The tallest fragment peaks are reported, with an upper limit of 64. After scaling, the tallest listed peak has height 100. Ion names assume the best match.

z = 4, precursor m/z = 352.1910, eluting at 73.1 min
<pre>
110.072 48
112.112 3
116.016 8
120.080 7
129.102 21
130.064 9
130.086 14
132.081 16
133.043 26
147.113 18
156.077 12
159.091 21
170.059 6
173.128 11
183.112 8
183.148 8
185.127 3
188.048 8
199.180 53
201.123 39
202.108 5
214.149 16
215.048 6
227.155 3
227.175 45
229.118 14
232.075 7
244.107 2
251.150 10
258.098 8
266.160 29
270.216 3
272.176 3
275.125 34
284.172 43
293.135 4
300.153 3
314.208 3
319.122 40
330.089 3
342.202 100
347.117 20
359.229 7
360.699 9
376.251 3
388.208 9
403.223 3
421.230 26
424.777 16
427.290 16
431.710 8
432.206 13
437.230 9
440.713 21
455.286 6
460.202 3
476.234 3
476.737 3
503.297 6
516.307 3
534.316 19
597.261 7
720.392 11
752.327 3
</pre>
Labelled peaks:
110.072,immonium H
129.102,y1-H2O
130.086,y1-NH3
133.043,immonium C(cam)
147.113,y1
159.091,immonium W
185.127,int(IA)
199.180,a2
201.123,int(LD-CO)
227.175,b2
229.118,int(LD)
232.075,int(AC[Carbamidomethyl])
251.150,int(IH)
266.160,y2-H2O
275.125,int(HH)
284.172,y2
300.153,int(DIA)
314.208,a3
319.122,int(C[Carbamidomethyl]W-CO)
342.202,b3
347.117,int(C[Carbamidomethyl]W)
360.699,y5²⁺
388.208,int(IHH)
403.223,y3-H2O
421.230,y3
427.290,a4
432.206,y6-NH3²⁺
437.230,int(WIH)
440.713,y6²⁺
455.286,b4
460.202,int(C[Carbamidomethyl]WI)
476.234,y7²⁺
476.737,y7²⁺ isotope
516.307,y4-H2O
534.316,y4
597.261,int(C[Carbamidomethyl]WIH)
720.392,y5
Proposed peptide: LLDIAC[Carbamidomethyl]WIHHK (prob. 99%)
Modifications: carbamidomethylation on C6
Formula: C65H100N18O15S
Precursor error: +0.9 ppm
Intensity explained: 80%
Order not shown by the fragments: none

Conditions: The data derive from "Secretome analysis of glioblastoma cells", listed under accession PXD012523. The sample was prepared from Homo sapiens. The study asks which proteins glioblastoma cells secrete under hypoxia in a PERK-dependent way. Conditioned serum-free media from LN308 cells were collected after 72 h under hypoxia or normoxia, with or without the PERK inhibitor GSK2606414, and analysed by label-free shotgun proteomics. Sample conditions: strain: LN308 glioblastoma cell line; material: conditioned medium (secretome); medium: serum-free DMEM; extract: ethanol-precipitated proteins, tryptic digest. Proteins were subjected to digestion with trypsin. The spectra come from Q Exactive, and fragmentation was by HCD.